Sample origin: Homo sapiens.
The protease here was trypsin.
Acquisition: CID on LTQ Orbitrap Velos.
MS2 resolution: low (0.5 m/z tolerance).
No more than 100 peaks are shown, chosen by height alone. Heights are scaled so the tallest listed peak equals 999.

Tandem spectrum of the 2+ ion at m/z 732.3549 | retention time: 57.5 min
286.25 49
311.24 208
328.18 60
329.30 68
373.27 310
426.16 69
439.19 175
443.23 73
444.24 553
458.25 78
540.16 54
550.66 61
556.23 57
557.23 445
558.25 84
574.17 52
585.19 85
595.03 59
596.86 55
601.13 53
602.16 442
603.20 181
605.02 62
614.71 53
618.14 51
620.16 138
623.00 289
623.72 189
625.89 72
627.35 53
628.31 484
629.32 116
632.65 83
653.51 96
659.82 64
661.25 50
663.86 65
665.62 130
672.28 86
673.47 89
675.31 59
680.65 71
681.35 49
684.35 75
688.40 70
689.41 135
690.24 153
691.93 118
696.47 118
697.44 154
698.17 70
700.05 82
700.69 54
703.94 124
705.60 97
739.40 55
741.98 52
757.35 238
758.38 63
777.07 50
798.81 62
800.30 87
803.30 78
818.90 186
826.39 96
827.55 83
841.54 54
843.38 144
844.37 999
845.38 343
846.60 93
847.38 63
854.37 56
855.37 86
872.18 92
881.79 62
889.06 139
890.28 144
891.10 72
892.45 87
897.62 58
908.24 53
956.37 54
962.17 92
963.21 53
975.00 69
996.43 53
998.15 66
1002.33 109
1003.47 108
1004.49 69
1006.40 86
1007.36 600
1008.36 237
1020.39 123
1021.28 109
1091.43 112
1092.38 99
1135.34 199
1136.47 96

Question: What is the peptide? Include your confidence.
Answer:
- EAQQYSEALASTR(+10.01)	0.99

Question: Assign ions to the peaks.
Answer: 286.25 y2, 373.27 y3, 426.16 y4-H2O, 439.19 b4-H2O, 444.24 y4, 557.23 y5, 558.25 y5 13C, 602.16 b5-H2O, 620.16 b5, 628.31 y6, 629.32 y6 13C, 690.24 b6-NH3, 739.40 y7-H2O, 757.35 y7, 758.38 y7 13C, 826.39 y8-H2O, 844.37 y8, 845.38 y8 13C, 890.28 b8-NH3, 891.10 b8-NH3 13C, 1002.33 b9-H2O, 1007.36 y9, 1008.36 y9 13C, 1020.39 b9, 1091.43 b10